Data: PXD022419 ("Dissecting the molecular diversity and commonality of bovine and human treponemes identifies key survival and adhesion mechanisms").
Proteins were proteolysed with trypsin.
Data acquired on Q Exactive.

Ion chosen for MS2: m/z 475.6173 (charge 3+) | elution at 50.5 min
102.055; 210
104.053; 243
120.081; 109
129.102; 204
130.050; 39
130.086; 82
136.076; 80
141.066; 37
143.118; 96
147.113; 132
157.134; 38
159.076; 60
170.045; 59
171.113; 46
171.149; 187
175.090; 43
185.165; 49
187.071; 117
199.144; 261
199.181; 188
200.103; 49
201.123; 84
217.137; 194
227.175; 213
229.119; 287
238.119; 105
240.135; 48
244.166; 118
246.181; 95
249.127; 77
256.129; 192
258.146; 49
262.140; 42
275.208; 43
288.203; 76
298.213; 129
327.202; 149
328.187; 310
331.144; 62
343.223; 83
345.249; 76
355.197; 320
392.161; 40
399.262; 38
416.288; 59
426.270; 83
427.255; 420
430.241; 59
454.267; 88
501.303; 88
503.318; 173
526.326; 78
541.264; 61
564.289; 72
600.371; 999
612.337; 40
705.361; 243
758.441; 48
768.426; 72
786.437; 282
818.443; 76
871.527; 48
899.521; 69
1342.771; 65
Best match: VVVEVIGEPSAVVK (99%)
Monoisotopic mass: 1423.8286 Da
Mass error: +1.0 ppm
Matched intensity: 56%
Cleavages seen: 11 of 13
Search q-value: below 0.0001
Assignments:
ion	m/z
E immonium	102.055
y1-H2O	129.102
y1-NH3	130.086
y1	147.113
a2	171.149
b2	199.144
int PSA-H2O	238.119
int SAV-H2O	240.135
y2	246.181
int PSA	256.129
int SAV	258.146
b3	298.213
int VVE	328.187
y3	345.249
int PSAV	355.197
y4-NH3	399.262
y4	416.288
b4	427.255
int PSAVV	454.267
y5	503.318
b5	526.326
y6	600.371
y8-H2O	768.426
y8	786.437
y9	899.521
Apparently also in the isolation window: LIAQMPFGGIIKEPEKK, 4+, precursor 475.53. Ions: b2 227.175, y2 275.208, b4 426.270, y4 501.303, y6 758.441, y7 871.527, y12 1342.771